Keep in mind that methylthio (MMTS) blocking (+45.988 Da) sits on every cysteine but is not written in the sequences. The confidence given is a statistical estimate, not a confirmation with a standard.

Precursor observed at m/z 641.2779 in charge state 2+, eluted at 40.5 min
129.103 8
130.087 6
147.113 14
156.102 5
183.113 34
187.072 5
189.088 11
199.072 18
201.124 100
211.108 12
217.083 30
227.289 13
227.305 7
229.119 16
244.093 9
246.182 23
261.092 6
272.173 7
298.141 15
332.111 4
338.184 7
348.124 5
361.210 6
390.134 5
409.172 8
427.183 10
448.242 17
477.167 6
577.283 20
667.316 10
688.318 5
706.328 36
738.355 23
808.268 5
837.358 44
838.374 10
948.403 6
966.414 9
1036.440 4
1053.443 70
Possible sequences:
- EVSEMEESDVK, confident
Precursor mass error: -2.3 ppm | Backbone bonds with an ion: 8 of 10
Peaks accounted for: {"147.113": "y1", "246.182": "y2", "361.210": "y3", "448.242": "y4", "577.283": "y5", "706.328": "y6", "966.414": "y8", "1053.443": "y9", "229.119": "b2", "129.103": "y1-H2O", "130.087": "y1-NH3", "688.318": "y6-H2O", "948.403": "y8-H2O", "211.108": "b2-H2O", "298.141": "b3-H2O", "427.183": "b4-H2O", "201.124": "a2", "189.088": "internal-SE-CO", "199.072": "internal-SE-H2O", "217.083": "internal-SE", "261.092": "internal-EM", "332.111": "internal-ESD", "348.124": "internal-SEM", "390.134": "internal-EME", "477.167": "internal-SEME"}

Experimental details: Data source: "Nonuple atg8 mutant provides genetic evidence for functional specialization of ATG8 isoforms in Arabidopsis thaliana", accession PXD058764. The sample under study is from Arabidopsis thaliana. Recorded for this sample: strain: Col-0; material: seedlings, 7-day-old; extract: streptavidin pull-down of biotinylated proteins, on-bead trypsin digest. Protease: trypsin. The spectra come from Orbitrap Exploris 480, and fragmentation was by HCD.